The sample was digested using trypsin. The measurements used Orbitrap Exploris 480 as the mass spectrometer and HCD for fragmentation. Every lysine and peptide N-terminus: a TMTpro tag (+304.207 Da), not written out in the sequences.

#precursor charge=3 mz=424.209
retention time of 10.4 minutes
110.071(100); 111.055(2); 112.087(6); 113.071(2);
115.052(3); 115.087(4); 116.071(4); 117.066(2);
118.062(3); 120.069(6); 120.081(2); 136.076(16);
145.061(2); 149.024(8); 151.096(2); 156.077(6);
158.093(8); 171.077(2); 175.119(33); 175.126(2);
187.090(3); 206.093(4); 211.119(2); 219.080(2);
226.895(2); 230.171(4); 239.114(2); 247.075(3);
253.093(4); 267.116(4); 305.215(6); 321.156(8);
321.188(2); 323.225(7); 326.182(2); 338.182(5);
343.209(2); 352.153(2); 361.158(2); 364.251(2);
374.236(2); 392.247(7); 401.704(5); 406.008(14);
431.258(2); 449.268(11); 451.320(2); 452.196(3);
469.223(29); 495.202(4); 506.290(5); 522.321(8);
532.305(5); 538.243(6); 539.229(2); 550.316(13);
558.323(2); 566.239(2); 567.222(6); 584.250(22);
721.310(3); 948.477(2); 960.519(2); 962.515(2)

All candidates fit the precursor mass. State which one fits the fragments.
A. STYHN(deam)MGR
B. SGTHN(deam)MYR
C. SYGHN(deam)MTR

It's B: SGTHN(deam)MYR. Matches among the b and y ions: 2 for A, 10 for B and 2 for C.

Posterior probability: 99%
Fragment ions:
Imm-H: 110.071
y1: 175.119
y3: 469.223
y4: 584.250
Imm-Y: 136.076
b3: 550.316
b2: 449.268
a3: 522.321
y2-NH3: 321.156
y1-NH3: 158.093
b1: 392.247
tag ion: 305.215
y4-NH3: 567.222
Imm-R-NH3: 112.087
b3-H2O: 532.305
y2: 338.182
b5++: 401.704
int HN(deam): 253.093
y3-NH3: 452.196
y5: 721.310
int N(deam)M: 247.075
int N(deam)M-CO: 219.080
a1: 364.251
y5++: 361.158
b2-H2O: 431.258
int TH: 239.114
int TH-CO: 211.119
y4-H2O: 566.239